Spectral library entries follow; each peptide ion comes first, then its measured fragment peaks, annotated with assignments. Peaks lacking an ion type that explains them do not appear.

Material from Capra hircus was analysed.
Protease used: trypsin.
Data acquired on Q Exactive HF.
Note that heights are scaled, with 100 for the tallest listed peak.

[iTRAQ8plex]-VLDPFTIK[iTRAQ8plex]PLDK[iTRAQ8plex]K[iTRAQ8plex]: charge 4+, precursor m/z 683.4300
- 305.208(47) = cleaved tag
- 328.163(11) = internal PFT-18
- 346.174(13) = internal PFT
- 376.284(10) = a(1)
- 404.276(57) = b(1)
- 442.308(13) = y(2)^2+
- 451.314(30) = y(1)
- 517.365(13) = b(2)
- 604.890(28) = y(5)^2+
- 632.388(100) = b(3)
- 700.444(14) = y(10)^3+
- 883.616(11) = y(2)
- 891.553(11) = internal PFTIK[iTRAQ8plex]
- 959.541(7) = b(6)-18
- 1208.778(20) = y(5)
Certainty: 0.99

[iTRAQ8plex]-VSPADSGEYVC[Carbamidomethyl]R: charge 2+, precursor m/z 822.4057
- 175.119(33) = y(1)
- 274.103(16) = internal ADS
- 284.125(12) = internal PAD
- 305.211(17) = cleaved tag
- 318.123(20) = y(2)-17
- 335.149(12) = y(2)
- 376.287(21) = a(1)
- 404.276(66) = b(1)
- 491.310(20) = b(2)
- 597.284(28) = y(4)
- 783.360(14) = y(6)
- 870.376(100) = y(7)
- 1153.497(46) = y(10)
- 1240.530(63) = y(11)
Certainty: 0.99

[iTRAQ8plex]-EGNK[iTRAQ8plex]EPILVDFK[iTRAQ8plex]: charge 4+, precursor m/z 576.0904
- 102.055(16) = Imm-E
- 299.694(6) = y(2)^2+
- 305.209(26) = cleaved tag
- 324.228(6) = internal PIL
- 434.252(23) = b(1)
- 451.314(49) = y(1)
- 491.273(9) = b(2)
- 519.309(37) = b(4)^2+
- 583.831(100) = b(5)^2+
- 598.383(25) = y(2)
- 605.314(15) = b(3)
- 632.358(22) = b(6)^2+
- 688.900(25) = b(7)^2+
- 713.411(21) = y(3)
- 745.443(5) = b(8)^2+
- 812.475(6) = y(4)
- 925.557(5) = y(5)
Certainty: 0.99

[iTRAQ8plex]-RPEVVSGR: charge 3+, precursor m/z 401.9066
- 112.087(56) = Imm-R-17
- 158.093(50) = y(1)-17
- 175.118(85) = y(1)
- 215.114(35) = y(2)-17
- 227.103(40) = internal PE
- 231.160(43) = b(1)^2+
- 319.172(43) = y(3)
- 344.207(100) = b(3)^2+
- 393.740(30) = b(4)^2+
- 418.241(41) = y(4)
- 443.273(31) = b(5)^2+
- 517.310(36) = y(5)
- 646.353(37) = y(6)
- 743.402(40) = y(7)
Certainty: 0.99